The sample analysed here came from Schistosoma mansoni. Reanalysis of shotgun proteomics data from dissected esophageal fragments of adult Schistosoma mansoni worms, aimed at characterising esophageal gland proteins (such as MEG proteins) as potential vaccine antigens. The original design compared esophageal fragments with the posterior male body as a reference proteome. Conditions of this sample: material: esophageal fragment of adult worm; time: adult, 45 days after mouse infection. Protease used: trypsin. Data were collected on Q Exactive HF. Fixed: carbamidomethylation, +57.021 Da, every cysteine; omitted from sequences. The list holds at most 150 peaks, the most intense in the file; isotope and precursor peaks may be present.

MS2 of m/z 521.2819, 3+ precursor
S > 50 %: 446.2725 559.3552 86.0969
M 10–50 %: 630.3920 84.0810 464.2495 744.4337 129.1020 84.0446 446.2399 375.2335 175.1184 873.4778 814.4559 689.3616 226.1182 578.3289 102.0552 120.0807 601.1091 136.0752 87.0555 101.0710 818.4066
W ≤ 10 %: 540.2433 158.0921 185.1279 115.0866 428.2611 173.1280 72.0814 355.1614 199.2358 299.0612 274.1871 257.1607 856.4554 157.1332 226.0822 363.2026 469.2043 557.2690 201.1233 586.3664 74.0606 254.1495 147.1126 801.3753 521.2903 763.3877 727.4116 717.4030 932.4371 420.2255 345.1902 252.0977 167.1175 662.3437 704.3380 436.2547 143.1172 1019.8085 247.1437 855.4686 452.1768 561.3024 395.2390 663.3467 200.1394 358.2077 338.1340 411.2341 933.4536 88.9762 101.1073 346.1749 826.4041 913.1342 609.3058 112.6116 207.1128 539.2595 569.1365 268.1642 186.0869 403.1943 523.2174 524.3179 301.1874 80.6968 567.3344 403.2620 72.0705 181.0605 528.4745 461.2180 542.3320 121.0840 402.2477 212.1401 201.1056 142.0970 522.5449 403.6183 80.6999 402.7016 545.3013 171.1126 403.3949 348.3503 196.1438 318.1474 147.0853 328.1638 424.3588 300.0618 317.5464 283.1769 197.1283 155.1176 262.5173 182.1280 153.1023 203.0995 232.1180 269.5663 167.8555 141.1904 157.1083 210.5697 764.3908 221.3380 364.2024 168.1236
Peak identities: 72.08 -> imm V; 74.06 -> imm T; 84.04 -> imm E-18; 84.08 -> imm K-17; 86.10 -> imm L/I; 87.06 -> imm N; 101.07 -> imm Q; 101.11 -> a1; 102.06 -> imm E; 136.08 -> imm Y; 157.11 -> y1-18; 157.13 -> internal AL-28; 158.09 -> y1-17; 173.13 -> internal TV-28; 175.12 -> y1; 182.13 -> b2-18; 185.13 -> internal AL; 186.09 -> internal NA; 200.14 -> b2; 201.12 -> internal TV; 226.12 -> internal PQ; 257.16 -> y2-17; 274.19 -> y2; 346.17 -> b3-17; 355.16 -> internal PQE; 358.21 -> y3-17; 363.20 -> b3; 364.20 -> b3 iso1; 375.23 -> y3; 428.26 -> y4-18; 436.25 -> a4; 446.24 -> b4-18; 446.27 -> y4; 464.25 -> b4; 469.20 -> internal PQEN; 540.24 -> internal PQENA; 542.33 -> y5-17; 559.36 -> y5; 561.30 -> b5; 630.39 -> y6; 689.36 -> b6; 727.41 -> y7-17; 744.43 -> y7; 801.38 -> b7-17; 818.41 -> b7; 855.47 -> y8-18; 856.46 -> y8-17; 873.48 -> y8; 932.44 -> b8
Shortlist:
* KAYTPQENALATVR, probability 99%
Calculated monoisotopic mass: 1560.8260 Da
Share of listed intensity explained: 73%
Residues the ladder does not order: K1-A2